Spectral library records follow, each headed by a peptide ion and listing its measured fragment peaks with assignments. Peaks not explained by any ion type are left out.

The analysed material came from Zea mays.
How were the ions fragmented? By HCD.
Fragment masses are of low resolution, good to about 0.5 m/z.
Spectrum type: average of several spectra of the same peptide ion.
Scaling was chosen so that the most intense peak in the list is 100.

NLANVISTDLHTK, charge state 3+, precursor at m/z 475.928
147.20 14 y1
200.15 89 a2
228.17 30 b2
239.16 13 y6^3
248.20 15 y2
282.28 15 b3-NH3
299.23 19 b3
385.23 24 y3
413.24 15 b4
495.28 17 b5-NH3
498.35 29 y4
512.35 28 b5
613.43 21 y5
714.47 20 y6
783.48 25 y7-H2O
801.48 100 y7
802.52 24 y7 M+1
896.56 13 y8-H2O
914.60 42 y8
Assignment confidence: 0.99